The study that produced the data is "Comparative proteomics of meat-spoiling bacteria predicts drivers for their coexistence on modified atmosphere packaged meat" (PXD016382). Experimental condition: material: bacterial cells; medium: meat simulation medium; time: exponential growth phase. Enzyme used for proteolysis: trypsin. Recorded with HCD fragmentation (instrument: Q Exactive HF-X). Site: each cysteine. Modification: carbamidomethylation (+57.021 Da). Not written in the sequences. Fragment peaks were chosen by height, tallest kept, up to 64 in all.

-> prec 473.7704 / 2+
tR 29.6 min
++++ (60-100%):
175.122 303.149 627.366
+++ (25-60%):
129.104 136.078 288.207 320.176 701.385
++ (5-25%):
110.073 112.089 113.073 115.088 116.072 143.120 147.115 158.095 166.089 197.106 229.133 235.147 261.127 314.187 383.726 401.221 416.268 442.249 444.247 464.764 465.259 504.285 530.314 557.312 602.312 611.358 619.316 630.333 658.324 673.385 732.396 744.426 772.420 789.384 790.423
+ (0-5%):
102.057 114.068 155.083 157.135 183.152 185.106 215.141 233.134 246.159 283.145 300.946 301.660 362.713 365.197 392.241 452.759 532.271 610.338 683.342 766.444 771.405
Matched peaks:
- 112.089: R-NH3 immonium
- 136.078: Y immonium
- 158.095: y1-NH3
- 175.122: y1
- 229.133: y2-NH3
- 246.159: y2
- 283.145: internal PNA
- 301.660: b5²⁺
- 303.149: b2-NH3
- 314.187: y6²⁺
- 320.176: b2
- 383.726: y7-NH3²⁺
- 392.241: y7²⁺
- 416.268: y4
- 464.764: precursor-H2O²⁺
- 465.259: precursor-NH3²⁺
- 530.314: y5
- 602.312: b5
- 610.338: y6-NH3
- 627.366: y6
- 673.385: a6
- 701.385: b6
- 744.426: a7
- 766.444: y7-NH3
- 772.420: b7
Proposed sequence: YRPNAVAR
Probability correct: 99%
Other candidates: none close
PTMs: none; Share of listed intensity explained: 63%; Bond coverage: 7 of 7